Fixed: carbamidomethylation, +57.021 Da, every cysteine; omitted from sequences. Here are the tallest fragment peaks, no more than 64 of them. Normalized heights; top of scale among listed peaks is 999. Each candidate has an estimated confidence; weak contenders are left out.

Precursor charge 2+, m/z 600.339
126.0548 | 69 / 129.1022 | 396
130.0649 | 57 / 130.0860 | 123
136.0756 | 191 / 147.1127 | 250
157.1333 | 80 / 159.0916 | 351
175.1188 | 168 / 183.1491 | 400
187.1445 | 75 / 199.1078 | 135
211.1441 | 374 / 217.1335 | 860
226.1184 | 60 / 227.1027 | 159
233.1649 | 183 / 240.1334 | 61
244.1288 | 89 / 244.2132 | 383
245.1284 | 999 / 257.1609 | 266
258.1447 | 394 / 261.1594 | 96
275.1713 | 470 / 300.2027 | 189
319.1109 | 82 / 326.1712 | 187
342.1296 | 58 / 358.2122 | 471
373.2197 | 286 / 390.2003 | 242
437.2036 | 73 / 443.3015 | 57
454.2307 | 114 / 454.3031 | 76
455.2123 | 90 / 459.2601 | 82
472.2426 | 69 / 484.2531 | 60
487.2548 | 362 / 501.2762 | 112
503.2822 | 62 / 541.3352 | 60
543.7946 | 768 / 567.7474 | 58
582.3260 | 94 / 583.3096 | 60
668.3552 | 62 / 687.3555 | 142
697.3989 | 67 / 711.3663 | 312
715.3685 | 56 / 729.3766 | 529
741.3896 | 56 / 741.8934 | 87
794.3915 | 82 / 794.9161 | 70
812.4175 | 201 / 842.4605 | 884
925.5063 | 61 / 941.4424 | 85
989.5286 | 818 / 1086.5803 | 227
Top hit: IPFIEPLDQK, probability 99%
Modifications: none
Backbone bonds with an ion: 8 of 9
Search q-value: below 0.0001
Taxon: Entamoeba histolytica
Neutral mass: 1198.663 Da
Order taken from the database: E5-P6
Fragment ions: 245.1284 is internal-PF | 842.4605 is y7 | 217.1335 is internal-PF-CO | 989.5286 is y8 | 543.7946 is y9²⁺ | 729.3766 is y6 | 358.2122 is b3 | 275.1713 is y2 | 183.1491 is a2 | 129.1022 is y1-H2O | 258.1447 is y2-NH3 | 211.1441 is b2 | 487.2548 is internal-PFIE | 711.3663 is y6-H2O | 257.1609 is y2-H2O | 147.1127 is y1 | 390.2003 is y3 | 1086.5803 is y9 | 326.1712 is internal-PLD | 233.1649 is internal-FI-CO | 227.1027 is internal-EP | 199.1078 is internal-EP-CO | 130.0860 is y1-NH3 | 454.2307 is internal-PLDQ | 261.1594 is internal-FI | 582.3260 is b5-H2O | 455.2123 is internal-EPLD | 503.2822 is y4 | 925.5063 is b8 | 583.3096 is y5-NH3

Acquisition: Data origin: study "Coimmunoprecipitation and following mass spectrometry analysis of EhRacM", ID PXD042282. The sample analysed here came from Entamoeba histolytica HM-1:IMSS. The study asks which proteins bind the Rho small GTPase EhRacM, a negative regulator of macropinocytosis in Entamoeba histolytica. HA-tagged EhRacM and an empty HA vector (mock) were expressed in trophozoites, crosslinked, and immunoprecipitated with anti-HA. Three independent co-IP pairs were analysed by shotgun proteomics. The sample: strain: HM-1:IMSS; material: trophozoites; genotype: empty vector (pEhEx-HA mock); treatment: DSP crosslinking; medium: BIS medium; extract: anti-HA co-immunoprecipitation eluate. The proteins had been digested by trypsin. Instrument for these spectra: Orbitrap Fusion Lumos.